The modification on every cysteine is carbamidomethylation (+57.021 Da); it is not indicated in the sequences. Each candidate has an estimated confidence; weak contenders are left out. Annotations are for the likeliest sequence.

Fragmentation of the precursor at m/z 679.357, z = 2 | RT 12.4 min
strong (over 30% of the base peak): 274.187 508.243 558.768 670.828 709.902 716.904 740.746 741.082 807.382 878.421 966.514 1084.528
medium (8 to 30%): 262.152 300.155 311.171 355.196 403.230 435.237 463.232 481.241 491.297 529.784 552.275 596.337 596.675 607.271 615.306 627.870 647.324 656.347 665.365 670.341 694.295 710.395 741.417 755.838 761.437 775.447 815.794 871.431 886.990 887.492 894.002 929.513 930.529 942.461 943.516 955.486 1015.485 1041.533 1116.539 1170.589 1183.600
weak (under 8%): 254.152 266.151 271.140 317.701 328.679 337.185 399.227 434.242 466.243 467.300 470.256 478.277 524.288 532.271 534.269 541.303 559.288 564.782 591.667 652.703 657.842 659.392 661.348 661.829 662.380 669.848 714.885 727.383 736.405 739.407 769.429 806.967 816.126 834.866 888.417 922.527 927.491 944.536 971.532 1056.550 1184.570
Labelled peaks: 274.187 y2 +VR, 403.230 y3 +E, 532.271 y4 +E, 529.784 y9^2+, 300.155 b3 +AVE, 399.227 b4 +V, 470.256 b5 +A, 541.303 b6 +A, 955.486 b9 +REE, 1084.528 b10 +E, 1183.600 b11 +V, 871.431 y7-17, 942.461 y8-17, 1041.533 y9-17, 1170.589 y10-17, 927.491 a9, 670.341 parent-18^2+
Peptide matches: {"AVEVAAREEEVR": "confident"}
Monoisotopic mass: 1356.6997 Da; Share of listed intensity explained: 22%; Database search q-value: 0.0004; Protein's organism: Myxococcus xanthus
Probably mixed in: ELTHALSSEESR/2 at m/z 679.83, with 262.152 y2, 481.241 b4, 552.275 b5, 607.271 y5, 665.365 b6, 807.382 y7, 878.421 y8, 1015.485 y9

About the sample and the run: Organism(s): Myxococcus xanthus DK 1622. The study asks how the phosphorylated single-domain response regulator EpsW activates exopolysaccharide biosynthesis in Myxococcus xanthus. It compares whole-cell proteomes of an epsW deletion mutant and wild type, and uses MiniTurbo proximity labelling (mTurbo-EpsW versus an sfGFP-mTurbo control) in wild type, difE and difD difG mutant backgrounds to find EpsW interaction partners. Sample conditions: strain: DK1622 background; material: cells. Proteins were cut into peptides with trypsin. The measurements used Orbitrap Exploris 480 as the mass spectrometer and HCD for fragmentation.